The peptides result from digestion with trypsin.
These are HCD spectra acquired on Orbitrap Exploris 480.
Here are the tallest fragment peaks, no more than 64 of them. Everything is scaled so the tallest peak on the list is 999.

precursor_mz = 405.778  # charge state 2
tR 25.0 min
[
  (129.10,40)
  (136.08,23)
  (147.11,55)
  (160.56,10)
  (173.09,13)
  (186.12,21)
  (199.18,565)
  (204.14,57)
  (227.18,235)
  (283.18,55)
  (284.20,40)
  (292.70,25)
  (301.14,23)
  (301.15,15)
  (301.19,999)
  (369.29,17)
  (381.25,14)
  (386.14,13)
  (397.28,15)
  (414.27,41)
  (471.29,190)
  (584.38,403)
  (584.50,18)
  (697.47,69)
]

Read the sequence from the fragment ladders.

The neutral mass is 809.541 Da for the 2+ precursor at m/z 405.778.

y series, C-terminal residue first, counted from water plus a proton (19.018):
y1 147.11: +128.09 = K
y2 204.14: +57.03 = G
y3 301.19: +97.05 = P
y4 414.27: +113.08 = L/I
y5 471.29: +57.02 = G
y6 584.38: +113.09 = L/I
y7 697.47: +113.09 = L/I
MH+ - last y ion: 113.08 = L/I

The b series goes from the N-terminus, and its starting value is a proton (1.007):
b2 227.18: +226.17 = possibly L/I + L/I
b4 397.28: +170.10 = a mass that would fit A + V, or G + L/I

This spectrum was matched to LLIGIPGK, which has a computed mass of 809.537 Da. The masses do not tell L from I, so that choice is not read from the ladders.

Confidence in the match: confident, 99%
Peak assignments: 129.10: y1-H2O, 147.11: y1, 186.12: y2-H2O, 199.18: a2, 204.14: y2, 227.18: b2, 283.18: y3-H2O, 284.20: LIG internal, 292.70: y6++, 301.19: y3, 381.25: IGIP internal, 397.28: b4, 414.27: y4, 471.29: y5, 584.38: y6, 697.47: y7